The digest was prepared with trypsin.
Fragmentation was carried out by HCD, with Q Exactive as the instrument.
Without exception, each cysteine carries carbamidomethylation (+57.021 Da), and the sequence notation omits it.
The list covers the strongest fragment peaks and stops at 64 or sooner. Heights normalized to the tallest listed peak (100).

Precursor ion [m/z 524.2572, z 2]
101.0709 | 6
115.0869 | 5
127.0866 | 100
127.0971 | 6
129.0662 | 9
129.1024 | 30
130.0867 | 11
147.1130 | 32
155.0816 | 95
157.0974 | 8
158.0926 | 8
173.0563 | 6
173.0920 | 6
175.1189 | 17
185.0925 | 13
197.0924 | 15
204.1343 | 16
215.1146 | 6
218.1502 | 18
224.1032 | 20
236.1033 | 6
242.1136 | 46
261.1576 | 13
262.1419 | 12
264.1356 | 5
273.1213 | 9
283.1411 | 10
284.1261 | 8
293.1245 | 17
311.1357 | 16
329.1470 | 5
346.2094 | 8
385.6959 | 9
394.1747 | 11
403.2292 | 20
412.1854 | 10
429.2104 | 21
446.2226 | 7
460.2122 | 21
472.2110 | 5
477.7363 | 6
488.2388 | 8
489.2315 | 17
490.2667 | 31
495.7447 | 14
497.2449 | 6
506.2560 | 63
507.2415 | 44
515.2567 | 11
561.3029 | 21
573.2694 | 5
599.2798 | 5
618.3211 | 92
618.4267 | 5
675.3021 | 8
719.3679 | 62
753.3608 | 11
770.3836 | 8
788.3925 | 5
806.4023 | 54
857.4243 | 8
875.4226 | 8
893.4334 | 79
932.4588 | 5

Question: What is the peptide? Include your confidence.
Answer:
1. GPSSTGASGQAK, probability 99%

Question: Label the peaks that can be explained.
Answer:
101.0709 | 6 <imm. Q>
115.0869 | 5 <?>
127.0866 | 100 <a2>
127.0971 | 6 <?>
129.0662 | 9 <GA internal>
129.1024 | 30 <y1-H2O>
130.0867 | 11 <y1-NH3>
147.1130 | 32 <y1>
155.0816 | 95 <b2>
157.0974 | 8 <PS-CO internal>
158.0926 | 8 <?>
173.0563 | 6 <?>
173.0920 | 6 <?>
175.1189 | 17 <?>
185.0925 | 13 <PS internal>
197.0924 | 15 <?>
204.1343 | 16 <?>
215.1146 | 6 <?>
218.1502 | 18 <y2>
224.1032 | 20 <b3-H2O>
236.1033 | 6 <?>
242.1136 | 46 <b3>
261.1576 | 13 <?>
262.1419 | 12 <?>
264.1356 | 5 <?>
273.1213 | 9 <SGQ internal>
283.1411 | 10 <?>
284.1261 | 8 <?>
293.1245 | 17 <?>
311.1357 | 16 <b4-H2O>
329.1470 | 5 <b4>
346.2094 | 8 <y3>
385.6959 | 9 <?>
394.1747 | 11 <?>
403.2292 | 20 <y4>
412.1854 | 10 <b5-H2O>
429.2104 | 21 <?>
446.2226 | 7 <?>
460.2122 | 21 <?>
472.2110 | 5 <?>
477.7363 | 6 <?>
488.2388 | 8 <?>
489.2315 | 17 <?>
490.2667 | 31 <y5>
495.7447 | 14 <y11(2+)>
497.2449 | 6 <?>
506.2560 | 63 <?>
507.2415 | 44 <?>
515.2567 | 11 <p-H2O(2+)>
561.3029 | 21 <y6>
573.2694 | 5 <?>
599.2798 | 5 <?>
618.3211 | 92 <y7>
618.4267 | 5 <?>
675.3021 | 8 <?>
719.3679 | 62 <y8>
753.3608 | 11 <?>
770.3836 | 8 <?>
788.3925 | 5 <y9-H2O>
806.4023 | 54 <y9>
857.4243 | 8 <?>
875.4226 | 8 <y10-H2O>
893.4334 | 79 <y10>
932.4588 | 5 <?>

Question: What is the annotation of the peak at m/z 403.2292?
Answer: Peak m/z 403.2292 -> y4: the last 4 residues (GQAK), charge 1+.

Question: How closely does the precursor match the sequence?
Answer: Computed m/z 524.2569, giving +0.6 ppm error.